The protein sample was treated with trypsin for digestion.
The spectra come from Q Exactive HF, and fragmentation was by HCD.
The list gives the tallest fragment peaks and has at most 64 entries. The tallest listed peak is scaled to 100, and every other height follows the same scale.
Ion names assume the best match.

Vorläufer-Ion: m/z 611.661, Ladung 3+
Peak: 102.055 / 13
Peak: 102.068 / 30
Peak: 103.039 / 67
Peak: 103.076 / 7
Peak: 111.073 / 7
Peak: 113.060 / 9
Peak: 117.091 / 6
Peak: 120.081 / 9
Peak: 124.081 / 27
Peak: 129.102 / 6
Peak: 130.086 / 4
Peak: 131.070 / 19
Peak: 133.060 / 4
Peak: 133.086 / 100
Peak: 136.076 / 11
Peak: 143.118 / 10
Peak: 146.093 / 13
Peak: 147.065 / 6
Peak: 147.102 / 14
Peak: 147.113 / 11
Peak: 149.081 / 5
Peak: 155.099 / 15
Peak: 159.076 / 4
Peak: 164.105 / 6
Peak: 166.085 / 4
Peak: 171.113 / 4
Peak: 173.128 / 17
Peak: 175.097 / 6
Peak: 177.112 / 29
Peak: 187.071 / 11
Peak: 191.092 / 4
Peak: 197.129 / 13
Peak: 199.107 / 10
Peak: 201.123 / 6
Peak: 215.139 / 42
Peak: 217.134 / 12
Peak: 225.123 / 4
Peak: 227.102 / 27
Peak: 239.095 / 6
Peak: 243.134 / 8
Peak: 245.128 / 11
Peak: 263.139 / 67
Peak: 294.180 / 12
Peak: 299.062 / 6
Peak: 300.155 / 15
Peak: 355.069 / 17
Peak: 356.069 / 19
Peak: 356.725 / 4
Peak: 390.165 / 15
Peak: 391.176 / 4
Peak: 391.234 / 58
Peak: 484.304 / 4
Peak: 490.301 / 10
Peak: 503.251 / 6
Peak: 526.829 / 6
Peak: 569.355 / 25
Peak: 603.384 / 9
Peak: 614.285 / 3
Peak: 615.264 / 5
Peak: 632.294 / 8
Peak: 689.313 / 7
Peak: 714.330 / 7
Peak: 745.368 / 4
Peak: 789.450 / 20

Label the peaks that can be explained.
mz,ion
147.113,y1 +K
294.180,y2 +F
391.234,y3 +P
490.301,y4 +V
603.384,y5 +L
789.450,y7 +GE
243.134,b2 +EI
632.294,b5 +PEY
745.368,b6 +L
129.102,y1-H2O
130.086,y1-NH3
225.123,b2-H2O
614.285,b5-H2O
102.055,a1
215.139,a2
300.155,internal LEG
390.165,internal PEY
503.251,internal IPEY
689.313,internal PEYLEG
120.081,F immonium
136.076,Y immonium

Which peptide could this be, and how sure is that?
EIPEYLEGIGELVPFK [0.99]

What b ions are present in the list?
b2, b5 and b6.

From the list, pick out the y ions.
y1, y2, y3, y4, y5 and y7.